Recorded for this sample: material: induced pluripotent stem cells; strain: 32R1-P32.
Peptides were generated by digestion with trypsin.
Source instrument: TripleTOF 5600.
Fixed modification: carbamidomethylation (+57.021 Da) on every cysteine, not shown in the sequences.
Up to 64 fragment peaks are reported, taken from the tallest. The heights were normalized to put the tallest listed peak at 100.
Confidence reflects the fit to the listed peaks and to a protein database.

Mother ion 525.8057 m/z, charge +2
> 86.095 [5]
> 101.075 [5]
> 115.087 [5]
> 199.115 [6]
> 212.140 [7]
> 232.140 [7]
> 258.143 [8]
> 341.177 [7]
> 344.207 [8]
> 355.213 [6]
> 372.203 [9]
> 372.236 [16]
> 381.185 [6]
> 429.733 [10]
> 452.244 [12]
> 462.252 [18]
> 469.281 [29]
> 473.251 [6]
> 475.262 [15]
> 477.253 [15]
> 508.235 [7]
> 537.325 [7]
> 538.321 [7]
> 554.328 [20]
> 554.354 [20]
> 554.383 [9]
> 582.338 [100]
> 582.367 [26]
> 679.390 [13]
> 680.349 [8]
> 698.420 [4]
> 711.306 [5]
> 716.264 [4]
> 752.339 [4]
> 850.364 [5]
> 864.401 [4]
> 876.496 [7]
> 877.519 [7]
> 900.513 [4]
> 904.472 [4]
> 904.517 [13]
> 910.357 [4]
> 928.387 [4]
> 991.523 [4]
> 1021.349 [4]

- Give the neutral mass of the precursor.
  Neutral mass: 1049.597 Da; formula: (m/z − 1.00728) × 2.

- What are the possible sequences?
  RQSPLPPQK
Estimated confidence: highly likely, 95%
Alternative assignments: -

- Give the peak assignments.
  86.095 L/I immonium
258.143 y2-NH3
344.207 a3
372.203 b3
452.244 y4-NH3
469.281 y4
582.338 b5
582.367 y5
679.390 b6
876.496 y8-H2O
904.517 b8

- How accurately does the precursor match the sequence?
  Calculated m/z 525.8064 implies an error of -1.3 ppm.

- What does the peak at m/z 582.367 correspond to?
  That peak, m/z 582.367, is y5: the last 5 residues (LPPQK), charge 1+.